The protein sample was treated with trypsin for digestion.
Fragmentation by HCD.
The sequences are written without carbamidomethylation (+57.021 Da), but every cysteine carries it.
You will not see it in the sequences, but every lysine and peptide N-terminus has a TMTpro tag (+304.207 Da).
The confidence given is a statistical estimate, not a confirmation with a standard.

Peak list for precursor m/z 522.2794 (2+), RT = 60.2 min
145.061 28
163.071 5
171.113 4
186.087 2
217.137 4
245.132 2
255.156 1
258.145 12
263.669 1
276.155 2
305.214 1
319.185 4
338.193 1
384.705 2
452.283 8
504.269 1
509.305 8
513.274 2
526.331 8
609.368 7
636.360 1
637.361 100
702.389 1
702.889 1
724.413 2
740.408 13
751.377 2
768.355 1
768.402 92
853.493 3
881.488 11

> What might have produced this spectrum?
FGQMLGS, 0.98

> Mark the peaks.
b3+: 637.36
b4+: 768.40
y2-H2O+: 145.06
a4+: 740.41
y3-H2O+: 258.15
b5+: 881.49
b2+: 509.31
b1+: 452.28
a3+: 609.37
y2+: 163.07
internal-LG: 171.11
internal-ML-CO: 217.14
a5+: 853.49
b4-NH3+: 751.38
internal-GQ: 186.09
y3+: 276.16
internal-ML: 245.13
parent-H2O++: 513.27
intact tag: 305.21

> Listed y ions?
y2 and y3.